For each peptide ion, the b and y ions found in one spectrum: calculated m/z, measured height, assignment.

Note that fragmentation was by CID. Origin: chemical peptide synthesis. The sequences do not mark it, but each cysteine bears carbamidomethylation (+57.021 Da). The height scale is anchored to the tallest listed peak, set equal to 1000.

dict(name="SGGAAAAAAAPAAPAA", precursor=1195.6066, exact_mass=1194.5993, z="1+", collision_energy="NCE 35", mass=[486.231,497.272,557.268,568.309,628.305,639.346,699.342,781.420,796.395,867.432,938.469,1035.522,1106.559], h=[20,160,50,80,110,20,430,10,70,190,1000,10,70], ann=["b7","y6","b8","y7","b9","y8","b10","y10","b11","b12","b13","b14","b15"])

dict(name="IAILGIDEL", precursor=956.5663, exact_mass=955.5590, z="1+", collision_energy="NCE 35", mass=[298.213,376.171,411.297,468.318,489.255,546.277,581.402,659.361,696.429,772.445,825.472,843.482], h=[30,20,40,400,20,140,420,600,310,360,1000,40], ann=["b3","y3","b4","b5","y4","y5","b6","y6","b7","y7","b8","y8"])

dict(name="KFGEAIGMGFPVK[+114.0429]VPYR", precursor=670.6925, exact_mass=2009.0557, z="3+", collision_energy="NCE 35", mass=[276.171,338.182,388.724,417.713,435.235,438.259,446.223,462.235,486.785,519.758,533.272,534.303,560.319,568.284,588.830,617.818,646.356,654.350,682.861,703.377,739.403,774.921,776.441,788.421,834.418,839.443,867.953,875.510,891.439,918.479,941.488,972.562,1038.508,1176.652,1234.629], h=[10,10,60,10,260,20,20,20,1000,30,20,220,70,30,40,20,70,40,30,50,120,20,250,60,80,10,40,100,300,30,80,480,440,20,30], ann=["b2","y2","y5++","b8++","y3","y6++","b9++","b4","y7++","b10++","b5","y4","y8++","b11++","y9++","b12++","b6","y10++","y11++","b7","y12++","y13++","y5","b14++","b8","y14++","y15++","y6","b9","b16++","y16++","y7","b10","y9","b12"])

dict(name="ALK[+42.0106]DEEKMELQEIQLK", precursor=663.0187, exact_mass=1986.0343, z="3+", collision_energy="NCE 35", mass=[260.197,355.234,379.724,388.255,428.724,436.266,470.261,494.244,501.340,558.766,566.308,599.304,615.308,630.382,679.337,694.876,728.346,743.858,758.441,759.398,800.400,816.911,856.441,864.430,871.525,901.964,920.972,987.482,1000.567,1116.524,1131.608,1229.608], h=[50,220,50,120,40,90,50,30,400,270,20,50,230,490,160,60,110,440,460,340,210,1000,100,200,270,860,260,80,70,200,10,80], ann=["y2","b3","y6++","y3","b7++","y7++","b4","b8++","y4","b9++","y9++","b5","b10++","y5","b11++","y11++","b6","b12++","y6","y12++","b13++","y13++","b7","b14++","y7","y14++","b15++","b8","y8","b9","y9","b10"])

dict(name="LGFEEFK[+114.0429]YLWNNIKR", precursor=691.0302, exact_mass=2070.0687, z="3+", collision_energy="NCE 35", mass=[303.214,318.181,322.696,416.298,447.224,472.277,530.341,553.809,576.266,621.314,644.384,674.878,714.353,723.335,748.412,771.375,812.933,830.463,877.455,884.938,943.547,950.989,965.473,979.500,1106.611,1128.536,1241.620], h=[24,48,24,145,48,60,72,145,48,12,193,205,12,36,277,12,518,205,446,48,72,614,36,1000,48,36,36], ann=["y2","b3","y5++","y3","b4","y7++","y4","y8++","b5","b9++","y5","y9++","b10++","b6","y10++","b11++","y11++","y6","y12++","b13++","y7","y13++","b7","y14++","y8","b8","b9"])

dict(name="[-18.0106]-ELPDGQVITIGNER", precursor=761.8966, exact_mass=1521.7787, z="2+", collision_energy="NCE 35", mass=[304.162,401.725,418.204,475.226,494.225,515.288,543.799,588.310,601.312,622.283,649.839,689.358,706.381,721.352,802.442,834.436,901.510,935.483,1029.569,1048.567,1086.590,1105.589,1219.632,1348.674], h=[30,20,50,1000,20,10,20,200,10,110,440,910,20,660,360,580,220,100,40,170,20,40,10,20], ann=["y2","y7++","y3","y4","b5","y9++","y10++","y5","y11++","b6","y12++","y6","y13++","b7","y7","b8","y8","b9","y9","b10","y10","b11","b12","b13"])

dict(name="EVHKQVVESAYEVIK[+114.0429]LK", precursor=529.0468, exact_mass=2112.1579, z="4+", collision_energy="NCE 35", mass=[229.118,251.671,260.197,308.213,357.747,361.203,366.177,369.865,388.892,410.737,422.269,424.219,464.929,467.233,475.259,494.272,497.952,500.256,502.335,503.800,518.775,537.951,539.319,540.638,554.293,582.835,583.337,615.419,618.663,622.331,629.023,635.825,647.356,656.358,662.046,696.890,700.346,714.487,721.399,749.880,806.422,820.468,843.530,927.491,949.510], h=[20,20,230,250,250,20,20,10,10,50,40,30,20,130,30,130,30,50,900,330,40,10,40,20,280,20,30,1000,110,30,80,210,60,40,30,50,980,260,20,650,110,10,70,20,10], ann=["b2","y3++","y2","y4++","y5++","b6++","b3","b10+++","y9+++","b7++","y6++","b11+++","y11+++","b12+++","b8++","b4","y12+++","b13+++","y3","y7++","b9++","b14+++","y8++","y13+++","b10++","y9++","y14+++","y4","b15+++","b5","y15+++","b11++","y10++","b16+++","y16+++","y11++","b12++","y5","b6","b13++","b14++","b7","y6","b15++","b8"])

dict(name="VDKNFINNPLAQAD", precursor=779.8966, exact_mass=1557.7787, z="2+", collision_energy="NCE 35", mass=[333.140,343.198,404.178,457.241,517.262,578.311,604.309,614.314,672.849,677.859,713.378,717.393,728.357,730.362,831.436,842.400,945.479,955.484,1042.532,1102.553,1155.616,1216.596,1226.653,1354.711], h=[110,30,120,80,20,50,280,1000,100,270,690,600,330,30,340,420,490,280,30,70,390,70,390,40], ann=["y3","b3","y4","b4","y5","b10++","b5","y6","y12++","b12++","b13++","b6","y7","y13++","b7","y8","b8","y9","b9","y10","b10","y11","b11","b12"])

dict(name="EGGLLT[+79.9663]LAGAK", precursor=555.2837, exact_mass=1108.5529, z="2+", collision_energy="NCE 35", mass=[187.071,218.150,244.093,275.171,346.208,357.177,377.199,433.741,459.293,462.252,470.261,490.762,640.307,651.275,753.391,764.359,835.396,866.475,923.496,963.455,980.518], h=[20,40,40,310,350,70,20,190,190,100,110,70,1000,10,670,10,20,30,20,20,10], ann=["b2","y2","b3","y3","y4","b4","y7++","y8++","y5","y9++","b5","y10++","y6","b6","y7","b7","b8","y8","y9","b10","y10"])

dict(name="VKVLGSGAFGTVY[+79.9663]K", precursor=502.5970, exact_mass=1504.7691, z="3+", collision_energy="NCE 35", mass=[228.171,245.109,249.176,292.692,295.633,321.203,324.144,327.239,356.721,390.142,397.678,430.255,433.196,440.323,458.766,461.707,489.211,497.345,509.290,533.734,558.824,584.377,590.259,639.810,641.398,647.280,680.339,703.858,712.435,794.348,859.504,916.525,1017.573], h=[200,30,10,20,80,20,190,80,350,320,740,810,60,290,200,80,420,10,20,200,90,110,380,220,170,1000,40,40,950,190,210,40,10], ann=["b2","y3++","b5++","b6++","y4++","b7++","y5++","b3","b8++","y2","y6++","b9++","y7++","b4","b10++","y8++","y3","b5","b11++","y10++","b12++","b6","y4","y12++","b7","y5","b13++","y13++","b8","y6","b9","b10","b11"])

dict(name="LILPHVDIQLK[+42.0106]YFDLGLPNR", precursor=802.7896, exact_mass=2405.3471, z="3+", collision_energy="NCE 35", mass=[386.215,499.299,547.785,556.320,632.838,656.903,669.404,689.380,738.435,784.431,788.466,869.482,901.551,916.999,926.024,931.500,954.535,1011.077,1029.609,1034.055,1059.604,1090.597,1094.563,1116.625,1142.693,1312.799], h=[360,130,10,230,10,50,50,20,50,80,10,160,10,20,280,80,410,1000,20,20,10,30,70,20,10,20], ann=["y3","y4","y9++","y5","y10++","b11++","y6","y11++","b12++","y7","b7","b14++","b8","y15++","b15++","y8","b16++","b17++","b9","y17++","b18++","y18++","y9","b19++","b10","b11"])

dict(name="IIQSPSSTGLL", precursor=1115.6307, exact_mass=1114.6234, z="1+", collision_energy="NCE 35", mass=[355.234,442.266,490.287,539.319,626.351,674.372,713.383,761.404,814.430,871.452,889.463,984.536,1002.547], h=[20,40,20,10,70,680,60,410,170,240,190,1000,30], ann=["b3","b4","y5","b5","b6","y7","b7","y8","b8","b9","y9","b10","y10"])